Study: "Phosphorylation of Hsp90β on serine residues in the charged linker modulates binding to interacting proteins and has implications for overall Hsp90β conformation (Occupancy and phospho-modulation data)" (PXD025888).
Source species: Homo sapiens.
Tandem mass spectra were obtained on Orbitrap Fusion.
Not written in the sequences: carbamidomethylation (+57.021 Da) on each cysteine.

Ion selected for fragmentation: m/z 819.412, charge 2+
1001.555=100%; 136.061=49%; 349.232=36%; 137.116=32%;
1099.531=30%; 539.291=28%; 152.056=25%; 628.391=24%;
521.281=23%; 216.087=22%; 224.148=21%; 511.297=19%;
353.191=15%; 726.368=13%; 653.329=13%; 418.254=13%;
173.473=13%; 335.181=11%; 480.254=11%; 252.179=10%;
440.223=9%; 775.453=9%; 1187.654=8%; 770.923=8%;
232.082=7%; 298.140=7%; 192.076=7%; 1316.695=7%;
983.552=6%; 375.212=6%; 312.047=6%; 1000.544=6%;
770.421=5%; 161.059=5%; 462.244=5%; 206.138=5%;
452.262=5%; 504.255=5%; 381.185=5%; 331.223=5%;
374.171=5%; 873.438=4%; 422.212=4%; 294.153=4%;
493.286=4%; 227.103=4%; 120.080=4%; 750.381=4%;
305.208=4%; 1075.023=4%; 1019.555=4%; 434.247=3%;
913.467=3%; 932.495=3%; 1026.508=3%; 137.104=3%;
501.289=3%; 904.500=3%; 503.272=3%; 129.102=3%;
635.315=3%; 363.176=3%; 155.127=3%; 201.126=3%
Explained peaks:
y(1): 155.127
y(2): 252.179
y(3): 349.232
y(6): 726.368
y(7): 873.438
y(9): 1099.531
b(2): 224.148
b(3): 353.191
b(4): 440.223
b(5): 539.291
y(1)-H2O: 137.116
y(3)-H2O: 331.223
y(4)-H3PO4: 418.254
y(6)-H3PO4: 628.391
y(7)-H3PO4: 775.453
y(8)-H3PO4: 904.500
y(9)-H3PO4: 1001.555
y(11)-H3PO4: 1187.654
y(12)-H3PO4: 1316.695
b(2)-H2O: 206.138
b(3)-H2O: 335.181
b(4)-H2O: 422.212
b(5)-H2O: 521.281
a(5): 511.297
precursor-H3PO4^2: 770.421
int PE: 227.103
int PEF: 374.171
int K(+8.01)ESV: 452.262
imm F: 120.080
precursor-H3PO4^2 iso1: 770.923
ID: SK(+8.01)ESVPEFPLS(+79.97)PPK(+8.01)
ID confidence: secure
Other possibilities: n/a
Bonds covered: 9 of 13; From protein: Stathmin (STMN1, P16949); Observed mass: 1636.809 Da; Order not fixed by the main ion series: S1-K2, P6-E7, P9-S11